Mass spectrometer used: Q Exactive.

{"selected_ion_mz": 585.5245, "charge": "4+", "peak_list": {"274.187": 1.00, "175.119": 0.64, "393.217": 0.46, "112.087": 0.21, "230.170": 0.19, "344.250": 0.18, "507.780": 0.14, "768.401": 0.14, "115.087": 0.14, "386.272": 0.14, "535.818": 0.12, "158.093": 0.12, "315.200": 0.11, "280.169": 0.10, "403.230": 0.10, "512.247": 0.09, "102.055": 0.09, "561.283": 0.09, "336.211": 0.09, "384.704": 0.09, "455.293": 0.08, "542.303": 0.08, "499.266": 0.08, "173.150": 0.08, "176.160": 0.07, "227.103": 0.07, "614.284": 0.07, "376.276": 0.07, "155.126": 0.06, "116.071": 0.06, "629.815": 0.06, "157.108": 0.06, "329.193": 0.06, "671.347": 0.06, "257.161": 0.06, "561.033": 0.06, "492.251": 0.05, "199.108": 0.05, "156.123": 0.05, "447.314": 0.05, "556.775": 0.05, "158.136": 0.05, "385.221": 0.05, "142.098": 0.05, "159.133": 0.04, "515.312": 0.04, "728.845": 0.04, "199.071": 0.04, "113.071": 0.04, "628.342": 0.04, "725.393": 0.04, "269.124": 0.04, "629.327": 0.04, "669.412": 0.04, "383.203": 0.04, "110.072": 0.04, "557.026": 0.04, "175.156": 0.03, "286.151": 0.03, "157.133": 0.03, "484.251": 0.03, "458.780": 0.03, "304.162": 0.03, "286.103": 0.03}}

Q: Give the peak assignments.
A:
175.12  y1
274.19  y2
403.23  y3
280.17  y4^2+
393.22  y6^2+
386.27  b1
515.31  b2
336.21  b3^2+
507.78  b6^2+
629.82  b8^2+
157.11  y1-H2O
158.09  y1-NH3
257.16  y2-NH3
385.22  y3-H2O
542.30  y4-NH3
671.35  y5-NH3
768.40  y6-NH3
384.70  y6-NH3^2+
492.25  y8-H3PO4^2+
614.28  y10-H3PO4^2+
499.27  b6-NH3^2+
728.85  b10-H3PO4^2+
561.03  p-H3PO4^4+
199.11  int. EP-CO
227.10  int. EP
286.15  int. ER
383.20  int. PER
512.25  int. EPER
102.06  imm. E
112.09  imm. R-NH3
230.17  intact tag
561.28  p-H3PO4^4+ 13C

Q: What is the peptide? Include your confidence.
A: [+229.1629]-REREVDEDS[+79.9663]EPEREVR, secure

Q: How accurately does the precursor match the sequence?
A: The calculated m/z comes out at 585.5261, for an error of -2.8 ppm.

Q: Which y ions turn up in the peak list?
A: y1, y2, y3, y4 and y6.

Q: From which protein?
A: Ubiquitin carboxyl-terminal hydrolase 39 (USP39, Q53GS9), residues 74 to 89.

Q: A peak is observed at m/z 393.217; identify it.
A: The peak at m/z 393.217 is assigned to y6^2+, which represents the last 6 residues (PEREVR), charge 2+.